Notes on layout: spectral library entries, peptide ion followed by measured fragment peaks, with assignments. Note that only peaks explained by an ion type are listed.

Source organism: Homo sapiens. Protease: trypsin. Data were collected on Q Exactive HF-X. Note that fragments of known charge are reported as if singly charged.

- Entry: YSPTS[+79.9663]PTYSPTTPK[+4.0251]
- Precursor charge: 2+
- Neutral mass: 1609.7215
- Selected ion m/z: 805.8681
m/z (Th)|rel. int.|ion
223.108|66|a2+
230.180|39|y2-H2O+
248.191|210|y2+
251.100|33|b2+
348.095|37|int(PTS[+79.9663]-H2O)
349.237|28|y3+
366.107|122|int(PTS[+79.9663])
431.192|15|b4-H2O+
440.739|19|y8-H2O++
449.205|13|b4+
518.225|20|b5-H3PO4+
547.340|99|y5+
631.836|29|y12-H3PO4++
634.372|140|y6+
716.322|14|b7-H3PO4+
797.438|74|y7+
814.304|10|b7+
880.475|14|y8-H2O+
898.482|32|y8+
977.521|16|y9-H2O+
995.536|422|y9+
1064.557|999|y10-H3PO4+
1144.519|15|y10-H2O+
1162.541|35|y10+
1165.614|28|y11-H3PO4+
1342.631|66|y12-H2O+
1360.635|518|y12+
Confidence in the match: 0.99

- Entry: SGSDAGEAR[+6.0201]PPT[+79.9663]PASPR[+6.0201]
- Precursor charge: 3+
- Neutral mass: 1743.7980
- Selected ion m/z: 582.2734
m/z (Th)|rel. int.|ion
203.067|73|int(SD)
204.098|23|a3+
214.083|55|b3-H2O+
232.093|92|b3+
234.166|18|int(AR[+6.0201])
242.078|46|int(GSD-H2O)
256.093|36|int(SDA-H2O)
260.088|28|int(GSD)
261.164|43|y2-NH3+
274.104|41|int(SDA)
278.192|85|y2+
329.109|127|b4-H2O+
331.127|30|int(GSDA)
347.121|94|b4+
365.225|28|y3+
373.137|30|int(DAGE)
390.163|24|a5+
400.147|51|b5-H2O+
418.158|28|b5+
420.231|37|int(GEAR[+6.0201])
454.719|35|y8++
486.790|34|y9-H3PO4++
516.250|67|b11++
533.319|683|y5+
635.822|40|y11++
690.850|29|y13-H2O++
757.361|50|y14++
757.868|58|y14++ 13C
780.397|49|y16-H3PO4++
810.456|41|y8-H3PO4+
908.439|49|y8+
1043.618|274|y10-H3PO4+
1141.596|225|y10+
1172.657|130|y11-H3PO4+
1229.683|999|y12-H3PO4+
1300.718|580|y13-H3PO4+
1309.646|101|y12-H2O+
1327.661|481|y12+
1398.699|198|y13+
1415.749|304|y14-H3PO4+
Confidence in the match: 0.99